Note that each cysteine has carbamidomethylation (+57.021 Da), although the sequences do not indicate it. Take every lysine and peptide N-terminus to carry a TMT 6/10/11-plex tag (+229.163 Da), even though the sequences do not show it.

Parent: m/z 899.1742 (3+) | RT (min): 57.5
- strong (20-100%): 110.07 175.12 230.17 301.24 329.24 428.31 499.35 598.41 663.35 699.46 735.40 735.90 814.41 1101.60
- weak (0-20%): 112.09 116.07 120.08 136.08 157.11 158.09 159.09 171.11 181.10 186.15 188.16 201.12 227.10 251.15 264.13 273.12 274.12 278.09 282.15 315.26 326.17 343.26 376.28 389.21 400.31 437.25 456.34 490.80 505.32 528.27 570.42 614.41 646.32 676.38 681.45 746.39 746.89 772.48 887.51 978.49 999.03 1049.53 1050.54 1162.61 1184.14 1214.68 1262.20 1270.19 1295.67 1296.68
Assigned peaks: immonium R-NH3 112.09; y1-H2O 157.11; y1-NH3 158.09; immonium W 159.09; internal VA 171.11; y1 175.12; internal VT 201.12; intact tag 230.17; y2-NH3 273.12; internal SW 274.12; a1 301.24; b1 329.24; y3 389.21; a2 400.31; b2 428.31; b3 499.35; internal PTTLD 528.27; a4 570.42; b4 598.41; b5-H2O 681.45; b5 699.46; y12^2 735.40; y12^2 13C 735.90; y7 814.41; y17^2 999.03; y21^2 1184.14
Ranking: {"VVAVTPTTLDLSWLRPQAEVDR": "strong"}
Formula: C118[13C]4H200N31[15N]O36; Monoisotopic mass: 2694.4908 Da; Error: +3.7 ppm; Share of listed intensity explained: 62%; Bond coverage: 9 of 21; Residues the ladder does not order: P6-D10, L11-R15, P16-E19, V20-D21

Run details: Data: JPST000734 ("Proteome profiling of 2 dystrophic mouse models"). Taxon: Mus musculus. Sample details: strain: C57BL/6 background; material: tibialis anterior muscle; health: mixed: healthy and Duchenne muscular dystrophy models; time: 16 weeks of age; multiplexed genotypes: wild type, mdx, mdx52 (3 mice each); fraction: IEF fraction 52. Cleaved with trypsin. Acquisition: HCD on Q Exactive.